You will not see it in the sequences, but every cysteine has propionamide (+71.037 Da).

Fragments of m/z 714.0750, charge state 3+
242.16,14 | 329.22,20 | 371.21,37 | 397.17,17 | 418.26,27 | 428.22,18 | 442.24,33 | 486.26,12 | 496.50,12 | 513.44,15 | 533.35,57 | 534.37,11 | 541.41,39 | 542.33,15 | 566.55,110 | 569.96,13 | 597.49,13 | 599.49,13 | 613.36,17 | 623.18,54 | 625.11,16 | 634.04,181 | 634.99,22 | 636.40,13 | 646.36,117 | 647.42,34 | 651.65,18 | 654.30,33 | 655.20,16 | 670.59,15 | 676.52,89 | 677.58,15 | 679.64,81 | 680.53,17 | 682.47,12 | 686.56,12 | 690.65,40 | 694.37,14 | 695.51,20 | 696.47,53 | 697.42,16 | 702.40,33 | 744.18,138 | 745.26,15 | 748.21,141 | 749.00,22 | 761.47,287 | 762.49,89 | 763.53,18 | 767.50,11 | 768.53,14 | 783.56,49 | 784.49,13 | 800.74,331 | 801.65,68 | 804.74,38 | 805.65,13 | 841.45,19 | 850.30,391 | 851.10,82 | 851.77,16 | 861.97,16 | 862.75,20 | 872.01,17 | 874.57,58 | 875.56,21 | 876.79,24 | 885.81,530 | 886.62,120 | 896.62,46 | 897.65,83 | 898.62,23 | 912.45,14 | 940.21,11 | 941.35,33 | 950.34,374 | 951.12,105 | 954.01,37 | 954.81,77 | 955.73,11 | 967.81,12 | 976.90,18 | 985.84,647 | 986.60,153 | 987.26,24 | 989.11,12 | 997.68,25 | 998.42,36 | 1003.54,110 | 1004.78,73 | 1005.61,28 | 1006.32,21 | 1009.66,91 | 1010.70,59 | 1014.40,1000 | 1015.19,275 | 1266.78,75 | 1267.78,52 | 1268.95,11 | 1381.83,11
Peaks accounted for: {"418.26": "y4", "533.35": "y5", "646.36": "y6", "761.47": "y7", "874.57": "y8", "1003.54": "y9", "566.55": "y10++", "623.18": "y11++", "679.64": "y12++", "744.18": "y13++", "800.74": "y14++", "850.30": "y15++", "885.81": "y16++", "950.34": "y17++", "985.84": "y18++", "1014.40": "y19++", "676.52": "y19+++", "371.21": "b4", "442.24": "b5", "541.41": "b6", "654.30": "b7", "783.56": "b8", "896.62": "b9", "1009.66": "b10", "1266.78": "b12", "690.65": "b13++", "748.21": "b14++", "804.74": "b15++", "897.65": "b17++", "954.01": "b18++", "997.68": "b19++", "329.22": "y3-H2O", "634.04": "b12++ or y17+++", "534.37": "y5 isotope", "542.33": "b6 isotope", "647.42": "y6 isotope", "655.20": "b7 isotope", "762.49": "y7 isotope", "784.49": "b8 isotope", "875.56": "y8 isotope", "1010.70": "b10 isotope", "1267.78": "b12 isotope"}
Proposed peptides:
1. IGAEAVLELLKEIDLDALSK (prob. 99%)
PTMs: none; Calculated mass: 2139.2039 Da; Bond coverage: 19 of 19; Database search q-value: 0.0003; Observed mass: 2139.203 Da; Order taken from the database: none

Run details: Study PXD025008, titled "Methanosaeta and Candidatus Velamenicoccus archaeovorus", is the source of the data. Conditions of this sample: run type: fraction series; organism: Methanosaeta and Candidatus Velamenicoccus archaeovorus (enrichment culture); material: cells; medium: methanogenic medium with limonene as carbon source; fraction: gel slice 02. Digestion: trypsin. Instrument used: LTQ Orbitrap Velos. Fragmentation used: CID. Fragment masses are of low resolution, good to about 0.5 m/z.